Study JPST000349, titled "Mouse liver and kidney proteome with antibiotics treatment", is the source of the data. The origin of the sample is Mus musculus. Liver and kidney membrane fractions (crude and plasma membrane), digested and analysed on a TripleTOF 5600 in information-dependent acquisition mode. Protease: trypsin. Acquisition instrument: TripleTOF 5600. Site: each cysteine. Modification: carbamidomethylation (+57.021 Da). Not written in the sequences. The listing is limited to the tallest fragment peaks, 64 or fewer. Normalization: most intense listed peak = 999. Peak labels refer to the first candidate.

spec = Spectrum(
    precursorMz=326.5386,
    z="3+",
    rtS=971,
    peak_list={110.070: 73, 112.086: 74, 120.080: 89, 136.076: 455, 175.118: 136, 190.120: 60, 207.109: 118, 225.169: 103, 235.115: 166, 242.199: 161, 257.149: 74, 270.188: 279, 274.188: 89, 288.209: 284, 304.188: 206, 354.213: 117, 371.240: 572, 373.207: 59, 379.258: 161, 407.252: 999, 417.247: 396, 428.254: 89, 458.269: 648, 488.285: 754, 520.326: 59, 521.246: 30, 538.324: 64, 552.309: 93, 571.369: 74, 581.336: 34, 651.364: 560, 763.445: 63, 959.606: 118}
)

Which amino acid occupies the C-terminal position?
R, that is, arginine.

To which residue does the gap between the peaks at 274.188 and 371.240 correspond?
Observed 97.052, residue mass 97.053, matched to proline (P).

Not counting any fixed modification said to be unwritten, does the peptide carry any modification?
None.

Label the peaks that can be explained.
y1 = 175.118, y2 = 274.188, y3 = 371.240, y4 = 458.269, b2 = 270.188, b3 = 407.252, b4 = 520.326, b5++ = 304.188, y3-NH3 = 354.213, a2 = 242.199, a3 = 379.258, imm. H = 110.070, imm. R-NH3 = 112.086

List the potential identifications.
RLHLSPVR [firm, 99%]

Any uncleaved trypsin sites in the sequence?
1 in total, after R1.

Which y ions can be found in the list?
y1, y2, y3 and y4.

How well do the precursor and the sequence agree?
Calculated m/z 326.5383 implies an error of +1.0 ppm.